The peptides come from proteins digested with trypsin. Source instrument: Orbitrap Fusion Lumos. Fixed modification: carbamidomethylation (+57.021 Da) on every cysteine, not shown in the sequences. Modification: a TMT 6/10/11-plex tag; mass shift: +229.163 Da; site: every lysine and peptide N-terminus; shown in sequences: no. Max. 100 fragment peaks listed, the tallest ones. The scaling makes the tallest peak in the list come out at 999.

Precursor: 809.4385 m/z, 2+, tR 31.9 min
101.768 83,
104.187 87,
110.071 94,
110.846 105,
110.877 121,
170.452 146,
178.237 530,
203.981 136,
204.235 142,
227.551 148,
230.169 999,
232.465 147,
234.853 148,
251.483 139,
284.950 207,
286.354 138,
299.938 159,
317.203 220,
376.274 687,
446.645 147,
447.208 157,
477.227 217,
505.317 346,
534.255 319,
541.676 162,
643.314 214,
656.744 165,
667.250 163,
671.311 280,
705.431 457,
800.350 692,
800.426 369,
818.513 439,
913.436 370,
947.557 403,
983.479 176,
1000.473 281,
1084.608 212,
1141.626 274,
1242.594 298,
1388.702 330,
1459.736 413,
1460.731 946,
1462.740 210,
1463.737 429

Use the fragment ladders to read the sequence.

The neutral mass of the precursor (m/z 809.4385, 2+) is 1616.862 Da.

Starting from water plus a proton (19.018), the y series reads from the C-terminus:
y1 376.274: +357.256 = K(+229.16)
y2 505.317: +129.043 = E
y4 705.431: +200.114 = a mass that would fit L/I + S, or T + V
y5 818.513: +113.082 = L/I
y6 947.557: +129.044 = E
y7 1084.608: +137.051 = H
y8 1141.626: +57.018 = G
From the last y ion to the whole peptide (MH+): 476.24 = a mass that would fit C(+57.02) + S, after taking off the terminal +229.16

b ladder (N-terminus first), start = proton (1.007):
b1 317.203: +316.196 = S with the terminal +229.16
b2 477.227: +160.024 = C(+57.02)
b3 534.255: +57.028 = G
b4 671.311: +137.056 = H
b5 800.350: +129.039 = E
b6 913.436: +113.086 = L/I
b7 1000.473: +87.037 = S
b9 1242.594: +242.121 = a mass that would fit E + L/I, or N + Q
Last b -> MH+ - H2O (whole peptide): 357.27 = K(+229.16)

Given the precursor mass, the b ion at 1000.473 and the y ion at 505.317 break bonds that are 113.09 apart: L/I

SCGHELSLEK is the matched peptide, and its calculated mass is 1616.860 Da. Caveat: nothing in these steps tells L from I.

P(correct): 99%
Labelled peaks: H immonium = 110.071, cleaved tag = 230.169, b1 = 317.203, y1 = 376.274, b2 = 477.227, y2 = 505.317, b3 = 534.255, a4 = 643.314, b4 = 671.311, y4 = 705.431, b5 = 800.350, precursor-H2O 2+ = 800.426, y5 = 818.513, b6 = 913.436, y6 = 947.557, b7 = 1000.473, y7 = 1084.608, y8 = 1141.626, b9 = 1242.594